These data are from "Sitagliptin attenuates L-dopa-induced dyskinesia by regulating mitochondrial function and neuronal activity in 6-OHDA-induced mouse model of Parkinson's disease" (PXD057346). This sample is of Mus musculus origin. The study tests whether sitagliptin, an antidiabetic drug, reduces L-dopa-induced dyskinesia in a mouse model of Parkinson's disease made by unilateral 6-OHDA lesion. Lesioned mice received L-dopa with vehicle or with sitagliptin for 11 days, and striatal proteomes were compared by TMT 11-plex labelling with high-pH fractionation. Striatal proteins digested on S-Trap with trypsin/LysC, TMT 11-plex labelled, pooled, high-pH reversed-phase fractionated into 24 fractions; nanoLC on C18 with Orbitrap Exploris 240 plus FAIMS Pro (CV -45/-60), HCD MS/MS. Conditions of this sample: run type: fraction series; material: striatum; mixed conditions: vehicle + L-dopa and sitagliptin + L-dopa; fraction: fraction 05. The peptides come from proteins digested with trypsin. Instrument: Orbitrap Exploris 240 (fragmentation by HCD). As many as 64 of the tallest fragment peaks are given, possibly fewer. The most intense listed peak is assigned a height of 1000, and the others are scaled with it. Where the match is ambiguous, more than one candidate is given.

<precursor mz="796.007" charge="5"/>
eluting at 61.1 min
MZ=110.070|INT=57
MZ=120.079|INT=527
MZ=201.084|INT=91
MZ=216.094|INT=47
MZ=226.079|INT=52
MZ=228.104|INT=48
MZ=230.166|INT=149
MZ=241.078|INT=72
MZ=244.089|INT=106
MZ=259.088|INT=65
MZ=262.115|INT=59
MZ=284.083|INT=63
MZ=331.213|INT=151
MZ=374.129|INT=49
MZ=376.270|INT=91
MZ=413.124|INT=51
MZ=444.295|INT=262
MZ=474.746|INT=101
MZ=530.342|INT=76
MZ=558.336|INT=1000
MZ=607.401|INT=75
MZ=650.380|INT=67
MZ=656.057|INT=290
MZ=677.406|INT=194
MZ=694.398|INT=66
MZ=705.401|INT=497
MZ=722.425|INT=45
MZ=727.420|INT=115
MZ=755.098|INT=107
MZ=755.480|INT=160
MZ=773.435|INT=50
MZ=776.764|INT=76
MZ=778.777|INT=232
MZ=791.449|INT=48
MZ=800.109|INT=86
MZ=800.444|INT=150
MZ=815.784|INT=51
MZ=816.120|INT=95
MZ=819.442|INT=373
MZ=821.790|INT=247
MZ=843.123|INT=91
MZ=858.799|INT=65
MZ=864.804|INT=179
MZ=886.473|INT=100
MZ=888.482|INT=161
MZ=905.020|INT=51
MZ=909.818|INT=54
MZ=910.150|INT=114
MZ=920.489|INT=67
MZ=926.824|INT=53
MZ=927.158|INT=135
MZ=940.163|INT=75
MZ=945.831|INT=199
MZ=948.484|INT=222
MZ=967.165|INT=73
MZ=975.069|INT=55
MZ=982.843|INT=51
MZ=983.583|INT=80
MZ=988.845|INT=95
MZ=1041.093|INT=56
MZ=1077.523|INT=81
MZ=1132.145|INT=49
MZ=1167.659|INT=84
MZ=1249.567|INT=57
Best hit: (+229.16)-TLNFNEEGDAEEAM(+15.99)VDNWRPAQPLK(+229.16)NRK(+229.16) (99%)
Monoisotopic mass: 3975.0517 Da | Observed mass: 3974.999 Da | Order not fixed by the main ion series: G8-D9, A10-E11, A13-M14, N17-R19, P20-Q22, P23-R27
Peak annotations:
MZ=110.070|INT=57 <unknown>
MZ=120.079|INT=527 <imm F>
MZ=201.084|INT=91 <AE internal>
MZ=216.094|INT=47 <NE-CO internal>
MZ=226.079|INT=52 <NE-H2O internal>
MZ=228.104|INT=48 <unknown>
MZ=230.166|INT=149 <whole tag>
MZ=241.078|INT=72 <EE-H2O internal>
MZ=244.089|INT=106 <NE internal>
MZ=259.088|INT=65 <EE internal>
MZ=262.115|INT=59 <NF internal>
MZ=284.083|INT=63 <unknown>
MZ=331.213|INT=151 <b1>
MZ=374.129|INT=49 <unknown>
MZ=376.270|INT=91 <y1>
MZ=413.124|INT=51 <unknown>
MZ=444.295|INT=262 <b2>
MZ=474.746|INT=101 <unknown>
MZ=530.342|INT=76 <a3>
MZ=558.336|INT=1000 <b3>
MZ=607.401|INT=75 <y6 2+>
MZ=650.380|INT=67 <unknown>
MZ=656.057|INT=290 <y12 3+>
MZ=677.406|INT=194 <a4>
MZ=694.398|INT=66 <y13 3+>
MZ=705.401|INT=497 <b4>
MZ=722.425|INT=45 <unknown>
MZ=727.420|INT=115 <y14 3+>
MZ=755.098|INT=107 <unknown>
MZ=755.480|INT=160 <y9 2+>
MZ=773.435|INT=50 <unknown>
MZ=776.764|INT=76 <unknown>
MZ=778.777|INT=232 <unknown>
MZ=791.449|INT=48 <a5>
MZ=800.109|INT=86 <y16 3+>
MZ=800.444|INT=150 <y16 3+ M+1>
MZ=815.784|INT=51 <unknown>
MZ=816.120|INT=95 <unknown>
MZ=819.442|INT=373 <b5>
MZ=821.790|INT=247 <unknown>
MZ=843.123|INT=91 <y17 3+>
MZ=858.799|INT=65 <unknown>
MZ=864.804|INT=179 <unknown>
MZ=886.473|INT=100 <unknown>
MZ=888.482|INT=161 <unknown>
MZ=905.020|INT=51 <unknown>
MZ=909.818|INT=54 <y19 3+>
MZ=910.150|INT=114 <y19 3+ M+1>
MZ=920.489|INT=67 <a6>
MZ=926.824|INT=53 <unknown>
MZ=927.158|INT=135 <unknown>
MZ=940.163|INT=75 <unknown>
MZ=945.831|INT=199 <unknown>
MZ=948.484|INT=222 <b6>
MZ=967.165|INT=73 <y21 3+>
MZ=975.069|INT=55 <y12-NH3 2+>
MZ=982.843|INT=51 <unknown>
MZ=983.583|INT=80 <y12 2+>
MZ=988.845|INT=95 <unknown>
MZ=1041.093|INT=56 <y13 2+>
MZ=1077.523|INT=81 <b7>
MZ=1132.145|INT=49 <unknown>
MZ=1167.659|INT=84 <unknown>
MZ=1249.567|INT=57 <b9>